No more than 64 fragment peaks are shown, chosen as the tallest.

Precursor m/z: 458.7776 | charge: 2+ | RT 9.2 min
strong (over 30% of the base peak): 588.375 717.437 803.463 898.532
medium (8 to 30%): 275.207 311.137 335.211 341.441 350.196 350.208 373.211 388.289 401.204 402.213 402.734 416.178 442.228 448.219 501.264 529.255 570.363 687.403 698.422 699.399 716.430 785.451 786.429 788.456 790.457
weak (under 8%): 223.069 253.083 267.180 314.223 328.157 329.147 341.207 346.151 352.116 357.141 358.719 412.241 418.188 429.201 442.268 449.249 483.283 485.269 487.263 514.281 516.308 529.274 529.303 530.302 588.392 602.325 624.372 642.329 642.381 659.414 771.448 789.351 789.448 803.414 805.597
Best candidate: LSQEAIKK
Posterior probability: 0.98
Alternatives: nothing close
Modifications: none
Calculated monoisotopic mass: 915.5389 Da
Precursor mass error: +1.9 ppm
Intensity explained: 48%
Backbone bonds with an ion: 5 of 7
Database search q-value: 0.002
From protein: Glycine betaine/L-proline ABC transporter, periplasmic glycine betaine-binding protein, hypothetical (BruAb2_0494, Q578M1)
Protein positions: 158-165
Residues the ladder does not order: E4-A5
Fragment matches:
mz,ion
275.207,y2
388.289,y3
588.375,y5
716.430,y6
358.719,y6 2+
803.463,y7
570.363,y5-H2O
698.422,y6-H2O
699.399,y6-NH3
350.208,y6-NH3 2+
785.451,y7-H2O
786.429,y7-NH3
311.137,int QEA-H2O
329.147,int QEA
416.178,int SQEA
442.228,int QEAI
442.268,int EAIK

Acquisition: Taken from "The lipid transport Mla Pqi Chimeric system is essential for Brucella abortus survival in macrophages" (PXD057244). Sample species: Brucella abortus. Experimental condition: material: cell lysate; extract: Strep-tag affinity pull-down of MpcA (MagStrep XT beads). The digestion used trypsin. The measurements were made on timsTOF Pro.